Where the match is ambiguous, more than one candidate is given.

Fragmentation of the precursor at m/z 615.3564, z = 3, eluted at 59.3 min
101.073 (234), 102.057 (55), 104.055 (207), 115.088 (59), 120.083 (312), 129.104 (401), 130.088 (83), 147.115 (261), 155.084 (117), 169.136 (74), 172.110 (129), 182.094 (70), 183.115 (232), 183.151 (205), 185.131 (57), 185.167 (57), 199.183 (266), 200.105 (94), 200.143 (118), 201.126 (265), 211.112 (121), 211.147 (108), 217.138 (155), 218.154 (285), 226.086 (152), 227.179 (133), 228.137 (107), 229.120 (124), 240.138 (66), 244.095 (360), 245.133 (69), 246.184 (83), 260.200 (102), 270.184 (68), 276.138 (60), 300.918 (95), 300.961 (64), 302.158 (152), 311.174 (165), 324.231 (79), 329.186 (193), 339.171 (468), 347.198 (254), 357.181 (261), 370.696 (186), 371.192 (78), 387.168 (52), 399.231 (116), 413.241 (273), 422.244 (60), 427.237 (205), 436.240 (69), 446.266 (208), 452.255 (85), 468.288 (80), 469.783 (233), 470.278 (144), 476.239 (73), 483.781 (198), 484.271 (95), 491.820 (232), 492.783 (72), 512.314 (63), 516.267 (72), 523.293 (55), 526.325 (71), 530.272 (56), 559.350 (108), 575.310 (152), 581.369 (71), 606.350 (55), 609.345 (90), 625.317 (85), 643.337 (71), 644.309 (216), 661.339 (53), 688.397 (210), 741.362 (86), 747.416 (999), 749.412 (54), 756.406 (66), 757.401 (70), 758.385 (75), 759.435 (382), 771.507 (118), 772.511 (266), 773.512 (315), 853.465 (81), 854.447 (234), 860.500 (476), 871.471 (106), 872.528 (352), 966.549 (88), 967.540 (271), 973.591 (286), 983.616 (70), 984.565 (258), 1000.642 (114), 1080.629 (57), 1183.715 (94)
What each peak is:
a1 101.07
immonium E 102.06
immonium M 104.06
immonium F 120.08
y1-H2O 129.10
y1-NH3 130.09
y1 147.12
a2 172.11
b2-H2O 182.09
internal PI-CO 183.15
internal IL-CO 199.18
b2 200.11
y2-H2O 200.14
y2-NH3 201.13
internal VE-H2O 211.11
internal PI 211.15
internal IM-CO 217.14
y2 218.15
internal IL 227.18
internal VE 229.12
internal IM 245.13
internal GLV 270.18
internal AGF 276.14
internal IMG 302.16
internal PIL 324.23
y3-H2O 329.19
y3 347.20
b7-H2O²⁺ 370.70
b7-NH3²⁺ 371.19
b4-NH3 387.17
internal GLVE 399.23
internal LVEA 413.24
y8-NH3²⁺ 422.24
b8-H2O²⁺ 427.24
b8²⁺ 436.24
y4 446.27
internal KEPI 468.29
b9-H2O²⁺ 483.78
b9-NH3²⁺ 484.27
b9²⁺ 492.78
y5 559.35
p-H2O³⁺ 609.35
b6-H2O 643.34
b6-NH3 644.31
b6 661.34
b7-NH3 741.36
y7 747.42
b7 758.39
b8-H2O 853.47
b8-NH3 854.45
y8 860.50
b8 871.47
b9-H2O 966.55
b9-NH3 967.54
y9 973.59
b9 984.57
b10-NH3 1080.63
y11 1183.72
Match: QAGFKEPILIMGLVEAK 99%
Formula: C85H142N20O23S
Protein match: Alanine racemase (alr, A0AAW9JZ65)
Protein positions: 76-92
Organism: Carnobacterium maltaromaticum
Precursor neutral mass: 1843.047 Da
Stretches of unproven order: Q1-A2, G3-E6, M11-G12

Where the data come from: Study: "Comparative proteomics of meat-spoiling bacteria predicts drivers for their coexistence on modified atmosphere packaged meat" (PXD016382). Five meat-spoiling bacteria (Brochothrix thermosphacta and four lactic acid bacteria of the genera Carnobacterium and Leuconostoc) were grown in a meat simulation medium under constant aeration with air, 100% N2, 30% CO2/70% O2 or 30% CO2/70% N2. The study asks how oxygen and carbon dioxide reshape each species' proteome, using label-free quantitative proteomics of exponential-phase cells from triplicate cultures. The sample: material: bacterial cells; medium: meat simulation medium; time: exponential growth phase. The digest was prepared with trypsin. These are HCD spectra acquired on Q Exactive HF-X.